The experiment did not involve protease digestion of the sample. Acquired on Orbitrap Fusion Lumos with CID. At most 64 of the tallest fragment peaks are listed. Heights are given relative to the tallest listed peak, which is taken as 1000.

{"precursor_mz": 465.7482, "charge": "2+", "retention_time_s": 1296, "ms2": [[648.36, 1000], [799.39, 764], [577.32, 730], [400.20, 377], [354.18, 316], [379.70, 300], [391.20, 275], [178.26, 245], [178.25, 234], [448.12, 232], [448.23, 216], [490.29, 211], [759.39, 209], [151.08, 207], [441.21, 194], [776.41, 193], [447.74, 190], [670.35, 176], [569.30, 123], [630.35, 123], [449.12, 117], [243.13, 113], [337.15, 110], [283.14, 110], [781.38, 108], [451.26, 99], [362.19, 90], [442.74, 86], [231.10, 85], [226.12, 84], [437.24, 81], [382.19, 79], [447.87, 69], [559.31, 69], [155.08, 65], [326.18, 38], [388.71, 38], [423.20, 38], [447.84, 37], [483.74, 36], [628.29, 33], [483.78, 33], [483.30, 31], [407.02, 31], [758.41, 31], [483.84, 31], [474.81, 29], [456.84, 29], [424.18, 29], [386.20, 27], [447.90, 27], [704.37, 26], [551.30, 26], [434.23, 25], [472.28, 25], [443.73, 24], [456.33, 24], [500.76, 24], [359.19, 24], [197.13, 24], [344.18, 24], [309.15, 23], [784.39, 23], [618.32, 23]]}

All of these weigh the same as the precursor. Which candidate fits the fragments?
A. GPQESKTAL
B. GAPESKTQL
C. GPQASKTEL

C, which is GPQASKTEL.

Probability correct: 99%
Identified fragments: 648.36 y6, 799.39 b8, 577.32 y5, 400.20 b8++, 354.18 b4, 379.70 y7-H2O++, 391.20 b8-H2O++, 490.29 y4, 759.39 y7-NH3, 441.21 b5, 776.41 y7, 670.35 b7, 569.30 b6, 630.35 y6-H2O, 243.13 y2-H2O, 337.15 b4-NH3, 283.14 b3, 781.38 b8-H2O, 362.19 y3, 231.10 internal-TE, 226.12 internal-PQ, 437.24 y8++, 559.31 y5-H2O, 155.08 b2, 326.18 a4, 388.71 y7++, 423.20 b5-H2O, 758.41 y7-H2O, 424.18 b5-NH3, 551.30 b6-H2O, 472.28 y4-H2O, 359.19 internal-KTE, 344.18 y3-H2O